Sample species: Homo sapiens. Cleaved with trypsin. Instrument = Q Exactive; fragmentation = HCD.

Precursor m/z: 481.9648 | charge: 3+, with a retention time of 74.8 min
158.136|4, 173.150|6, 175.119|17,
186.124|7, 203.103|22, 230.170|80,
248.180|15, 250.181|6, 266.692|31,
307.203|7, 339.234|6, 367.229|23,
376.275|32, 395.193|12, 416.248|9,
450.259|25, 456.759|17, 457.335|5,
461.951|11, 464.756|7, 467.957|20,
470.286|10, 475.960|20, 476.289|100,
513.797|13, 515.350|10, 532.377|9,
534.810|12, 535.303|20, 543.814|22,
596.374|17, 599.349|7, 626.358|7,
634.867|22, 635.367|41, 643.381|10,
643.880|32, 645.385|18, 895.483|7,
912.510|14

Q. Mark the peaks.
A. y1 = 376.275, y2 = 532.377, y2^2 = 266.692, y5^2 = 416.248, b2^2 = 250.181, b3^2 = 307.203, b6 = 912.510, b6^2 = 456.759, b7^2 = 534.810, y2-NH3 = 515.350, y6-NH3^2 = 464.756, b3-NH3 = 596.374, b6-NH3 = 895.483, precursor-H2O^3 = 475.960, precursor-NH3^3 = 476.289, whole tag = 230.170

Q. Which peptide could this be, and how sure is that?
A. [TMT6plex]-LRNPSDRK[TMT6plex] 95%